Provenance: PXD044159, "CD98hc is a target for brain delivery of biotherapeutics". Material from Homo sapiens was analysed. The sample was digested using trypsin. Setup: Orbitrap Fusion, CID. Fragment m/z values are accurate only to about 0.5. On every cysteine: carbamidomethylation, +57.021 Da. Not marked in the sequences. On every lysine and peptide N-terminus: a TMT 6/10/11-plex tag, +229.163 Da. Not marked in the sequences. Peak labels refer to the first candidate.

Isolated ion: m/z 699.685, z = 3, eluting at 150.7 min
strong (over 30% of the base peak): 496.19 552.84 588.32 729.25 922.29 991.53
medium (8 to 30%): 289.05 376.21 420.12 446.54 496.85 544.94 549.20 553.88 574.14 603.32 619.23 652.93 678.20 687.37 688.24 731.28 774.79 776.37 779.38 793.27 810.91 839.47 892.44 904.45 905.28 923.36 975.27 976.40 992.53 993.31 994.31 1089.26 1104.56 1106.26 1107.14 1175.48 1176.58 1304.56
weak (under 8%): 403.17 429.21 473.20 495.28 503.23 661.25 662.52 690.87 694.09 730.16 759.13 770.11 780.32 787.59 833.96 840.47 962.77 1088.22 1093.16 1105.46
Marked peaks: y2 +NR (289.05), y3 +M (420.12), y4 +E (549.20), y5 +E (678.20), y6 +D (793.27), y7 +E (922.29), y8 +A (993.31), y9 +L (1106.26), y10^2+ +V (603.32), b5 (779.38), b6 +L (892.44), b7 +V (991.53), b7^2+ (496.19), b8 +L (1104.56), b8^2+ (552.84), b9 +A (1175.48), b9^2+ (588.32), b10 +E (1304.56), b10^2+ (652.93), b12^2+ +DE (774.79), b13^2+ +E (839.47), y3-17 (403.17), y5-17 (661.25), y8-18 (975.27), a3 (473.20), y7-17 or b14^2+ (905.28), y7 iso1 (923.36), b7 iso1 (992.53), y8 iso1 (994.31), b8 iso1 (1105.46), b9 iso1 (1176.58)
Top candidate: LSAYDLVLAEDEEMNR
Certainty: high
PTMs: only the fixed ones
Calculated monoisotopic mass: 2096.0299 Da
Intensity explained: 67%
Backbone bonds with an ion: 10 of 15
Taxon: Homo sapiens
Precursor neutral mass: 2096.033 Da
Residues whose order the peaks leave open: L1-D5, N15-R16